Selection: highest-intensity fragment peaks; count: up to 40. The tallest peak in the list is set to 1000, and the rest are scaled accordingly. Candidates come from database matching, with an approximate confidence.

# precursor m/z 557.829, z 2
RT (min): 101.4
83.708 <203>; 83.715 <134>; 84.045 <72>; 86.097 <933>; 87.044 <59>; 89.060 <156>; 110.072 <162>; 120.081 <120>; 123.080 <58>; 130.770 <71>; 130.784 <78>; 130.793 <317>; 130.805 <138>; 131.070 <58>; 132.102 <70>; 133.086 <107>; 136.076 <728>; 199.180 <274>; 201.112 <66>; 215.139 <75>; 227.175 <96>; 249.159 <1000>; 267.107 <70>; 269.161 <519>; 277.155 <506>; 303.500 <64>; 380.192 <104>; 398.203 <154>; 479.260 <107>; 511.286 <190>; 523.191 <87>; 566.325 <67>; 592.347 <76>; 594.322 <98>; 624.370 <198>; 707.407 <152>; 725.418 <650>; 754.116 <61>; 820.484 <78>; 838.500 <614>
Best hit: YLITLLEHL
Match probability: 0.99
Other possibilities: none in contention
Formula: C54H87N11O14; Calculated mass: 1113.6434 Da; Explained intensity: 76%; Backbone bonds with an ion: 7 of 8; Order taken from the database: Y1-L2
Fragment annotation:
84.045 Imm-E-H2O
86.097 Imm-L/I
110.072 Imm-H
132.102 y1
136.076 Imm-Y
199.180 int LI-CO
215.139 int IT
227.175 int LI
249.159 a2
267.107 int EH
269.161 y2
277.155 b2
380.192 y3-H2O
398.203 y3
511.286 y4
624.370 y5
707.407 y6-H2O
725.418 y6
820.484 y7-H2O
838.500 y7

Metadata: Taxon: Homo sapiens. Sample conditions: strain: Fibro-iPSC; material: cells; treatment: interferon gamma; dose: 40 ng/mL; time: 72 hours; extract: MHC class I immunoprecipitation (W6/32). Measurement was carried out with no protease digestion. The mass spectrometer was Q Exactive HF.